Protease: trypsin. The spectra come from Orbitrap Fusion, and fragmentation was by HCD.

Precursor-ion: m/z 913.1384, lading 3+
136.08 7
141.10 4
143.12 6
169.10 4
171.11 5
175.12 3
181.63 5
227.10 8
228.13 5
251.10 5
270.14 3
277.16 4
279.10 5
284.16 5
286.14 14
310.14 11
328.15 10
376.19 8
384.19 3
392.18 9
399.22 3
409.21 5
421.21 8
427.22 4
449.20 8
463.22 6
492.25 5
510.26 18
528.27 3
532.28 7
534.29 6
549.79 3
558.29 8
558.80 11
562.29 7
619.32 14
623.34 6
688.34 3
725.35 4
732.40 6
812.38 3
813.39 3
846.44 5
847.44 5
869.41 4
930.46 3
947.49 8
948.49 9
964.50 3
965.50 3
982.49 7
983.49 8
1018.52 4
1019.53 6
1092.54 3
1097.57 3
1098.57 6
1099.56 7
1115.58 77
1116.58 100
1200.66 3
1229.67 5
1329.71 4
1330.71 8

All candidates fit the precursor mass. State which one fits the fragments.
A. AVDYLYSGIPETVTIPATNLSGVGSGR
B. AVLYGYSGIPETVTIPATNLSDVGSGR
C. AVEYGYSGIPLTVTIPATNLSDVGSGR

A; AVDYLYSGIPETVTIPATNLSGVGSGR.

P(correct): 99%
Peak identities: 136.08 immonium Y, 141.10 PA-CO internal, 143.12 a2, 169.10 PA internal, 171.11 b2, 175.12 y1, 227.10 PE internal, 228.13 NL internal, 251.10 YS internal, 270.14 PAT internal, 277.16 YL internal, 279.10 DY internal, 286.14 b3, 310.14 PET-H2O internal, 328.15 PET internal, 376.19 y4, 384.19 PATN internal, 392.18 DYL internal, 421.21 a4, 427.22 PETV internal, 449.20 b4, 528.27 PETVT internal, 532.28 y6, 534.29 a5, 558.29 y12(2+), 558.80 y12(2+) M+1, 562.29 b5, 619.32 y7, 725.35 b6, 732.40 y8, 812.38 b7, 846.44 y9, 869.41 b8, 930.46 y10-NH3, 947.49 y10, 948.49 y10 M+1, 982.49 b9, 983.49 b9 M+1, 1018.52 y11, 1097.57 y12-H2O, 1115.58 y12, 1116.58 y12 M+1, 1329.71 y14